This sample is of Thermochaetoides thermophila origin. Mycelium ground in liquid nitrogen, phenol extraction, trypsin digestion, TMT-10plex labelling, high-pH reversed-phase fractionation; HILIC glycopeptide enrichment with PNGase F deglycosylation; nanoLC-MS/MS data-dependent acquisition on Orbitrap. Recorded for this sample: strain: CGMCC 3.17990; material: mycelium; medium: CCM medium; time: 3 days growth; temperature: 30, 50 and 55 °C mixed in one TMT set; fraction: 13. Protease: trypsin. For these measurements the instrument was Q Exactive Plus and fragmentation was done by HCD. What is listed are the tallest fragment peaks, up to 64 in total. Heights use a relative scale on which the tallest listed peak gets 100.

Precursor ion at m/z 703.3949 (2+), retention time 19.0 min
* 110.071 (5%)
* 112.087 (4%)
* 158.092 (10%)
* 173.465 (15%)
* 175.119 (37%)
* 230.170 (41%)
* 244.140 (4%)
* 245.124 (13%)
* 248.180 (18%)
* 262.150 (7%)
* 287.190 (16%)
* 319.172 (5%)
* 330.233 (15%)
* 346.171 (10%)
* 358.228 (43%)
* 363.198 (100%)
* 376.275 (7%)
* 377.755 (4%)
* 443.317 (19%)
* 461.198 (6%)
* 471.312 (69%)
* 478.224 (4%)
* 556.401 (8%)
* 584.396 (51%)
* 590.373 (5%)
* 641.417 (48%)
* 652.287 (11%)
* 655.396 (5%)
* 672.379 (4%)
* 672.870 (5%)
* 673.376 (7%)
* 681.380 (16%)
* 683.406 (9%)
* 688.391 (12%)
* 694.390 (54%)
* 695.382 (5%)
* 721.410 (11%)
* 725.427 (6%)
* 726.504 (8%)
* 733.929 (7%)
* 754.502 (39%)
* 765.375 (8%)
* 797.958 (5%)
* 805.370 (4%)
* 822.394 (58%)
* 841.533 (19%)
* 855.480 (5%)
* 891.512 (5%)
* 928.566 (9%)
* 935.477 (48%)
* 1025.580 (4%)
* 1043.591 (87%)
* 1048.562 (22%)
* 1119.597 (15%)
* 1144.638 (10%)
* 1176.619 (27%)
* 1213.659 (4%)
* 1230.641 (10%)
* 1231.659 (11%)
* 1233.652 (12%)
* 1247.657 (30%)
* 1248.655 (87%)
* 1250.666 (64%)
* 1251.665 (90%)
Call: [TMT6plex]-GAIIGLSSDTSR
Certainty: secure
Lower-ranked matches: none in contention
PTMs: a TMT 6/10/11-plex tag on the N-terminus
Formula: C56[13C]4H105N16[15N]O21
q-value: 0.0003
Observed mass: 1404.775 Da
Ion assignments:
* 110.071 (5%) = ?
* 112.087 (4%) = Imm-R-NH3
* 158.092 (10%) = y1-NH3
* 173.465 (15%) = ?
* 175.119 (37%) = y1
* 230.170 (41%) = intact tag
* 244.140 (4%) = y2-H2O
* 245.124 (13%) = y2-NH3
* 248.180 (18%) = ?
* 262.150 (7%) = y2
* 287.190 (16%) = b1
* 319.172 (5%) = ?
* 330.233 (15%) = a2
* 346.171 (10%) = y3-NH3
* 358.228 (43%) = b2
* 363.198 (100%) = y3
* 376.275 (7%) = ?
* 377.755 (4%) = ?
* 443.317 (19%) = a3
* 461.198 (6%) = y4-NH3
* 471.312 (69%) = b3
* 478.224 (4%) = y4
* 556.401 (8%) = a4
* 584.396 (51%) = b4
* 590.373 (5%) = ?
* 641.417 (48%) = b5
* 652.287 (11%) = y6
* 655.396 (5%) = ?
* 672.379 (4%) = ?
* 672.870 (5%) = ?
* 673.376 (7%) = ?
* 681.380 (16%) = ?
* 683.406 (9%) = ?
* 688.391 (12%) = ?
* 694.390 (54%) = parent-H2O^2+
* 695.382 (5%) = ?
* 721.410 (11%) = ?
* 725.427 (6%) = ?
* 726.504 (8%) = a6
* 733.929 (7%) = ?
* 754.502 (39%) = b6
* 765.375 (8%) = y7
* 797.958 (5%) = ?
* 805.370 (4%) = y8-NH3
* 822.394 (58%) = y8
* 841.533 (19%) = b7
* 855.480 (5%) = ?
* 891.512 (5%) = ?
* 928.566 (9%) = b8
* 935.477 (48%) = y9
* 1025.580 (4%) = b9-H2O
* 1043.591 (87%) = b9
* 1048.562 (22%) = y10
* 1119.597 (15%) = y11
* 1144.638 (10%) = b10
* 1176.619 (27%) = ?
* 1213.659 (4%) = b11-H2O
* 1230.641 (10%) = ?
* 1231.659 (11%) = b11
* 1233.652 (12%) = ?
* 1247.657 (30%) = ?
* 1248.655 (87%) = ?
* 1250.666 (64%) = ?
* 1251.665 (90%) = ?